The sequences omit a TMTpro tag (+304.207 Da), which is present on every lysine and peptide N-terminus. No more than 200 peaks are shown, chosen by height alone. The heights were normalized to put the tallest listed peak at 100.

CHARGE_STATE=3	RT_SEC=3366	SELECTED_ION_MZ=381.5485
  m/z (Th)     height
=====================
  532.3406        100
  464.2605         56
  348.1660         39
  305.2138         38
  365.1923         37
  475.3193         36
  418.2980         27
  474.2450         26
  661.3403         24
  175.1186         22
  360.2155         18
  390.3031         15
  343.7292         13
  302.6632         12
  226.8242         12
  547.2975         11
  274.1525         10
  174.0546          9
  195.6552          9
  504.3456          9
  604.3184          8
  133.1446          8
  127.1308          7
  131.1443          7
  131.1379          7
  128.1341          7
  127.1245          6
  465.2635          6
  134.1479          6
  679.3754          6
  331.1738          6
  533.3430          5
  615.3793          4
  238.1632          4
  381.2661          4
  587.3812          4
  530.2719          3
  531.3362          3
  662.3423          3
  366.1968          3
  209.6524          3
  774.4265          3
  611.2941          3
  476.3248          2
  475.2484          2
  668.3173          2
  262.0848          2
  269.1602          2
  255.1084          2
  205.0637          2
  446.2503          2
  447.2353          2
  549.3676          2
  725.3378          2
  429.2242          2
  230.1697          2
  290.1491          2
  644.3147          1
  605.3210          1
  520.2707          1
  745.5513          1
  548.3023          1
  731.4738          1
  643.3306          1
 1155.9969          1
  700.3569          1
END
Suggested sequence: LGGM[Oxidation]VW[Trp->Kynurenin]R, probability 0.90
PTMs: oxidation on M4 and oxidation to kynurenine on W6 | Precursor error: -0.2 ppm | Bonds covered: 6 of 6 | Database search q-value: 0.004
Assigned peaks: [(532.3406, "b3"), (464.2605, "y3"), (348.1660, "y2-NH3"), (305.2138, "tag ion"), (365.1923, "y2"), (475.3193, "b2"), (418.2980, "b1"), (661.3403, "y6-CH4SO"), (175.1186, "y1"), (360.2155, "precursor-CH4SO^3"), (390.3031, "a1"), (547.2975, "y4-CH4SO"), (504.3456, "a3"), (604.3184, "y5-CH4SO"), (133.1446, "reporter"), (127.1308, "reporter"), (131.1443, "reporter"), (131.1379, "reporter"), (128.1341, "reporter"), (127.1245, "reporter"), (465.2635, "y3 iso1"), (134.1479, "reporter"), (679.3754, "b4"), (533.3430, "b3 iso1"), (615.3793, "b4-CH4SO"), (662.3423, "y6-CH4SO iso1"), (366.1968, "y2 iso1"), (611.2941, "y4"), (476.3248, "b2 iso1"), (668.3173, "y5"), (262.0848, "internal-GGM[Oxidation]"), (205.0637, "internal-GM[Oxidation]"), (446.2503, "y3-H2O"), (447.2353, "y3-NH3"), (725.3378, "y6"), (290.1491, "internal-VW[Trp->Kynurenin]"), (605.3210, "y5-CH4SO iso1"), (548.3023, "y4-CH4SO iso1")]

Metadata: The proteins had been digested by trypsin. For these measurements the instrument was Orbitrap Fusion Lumos.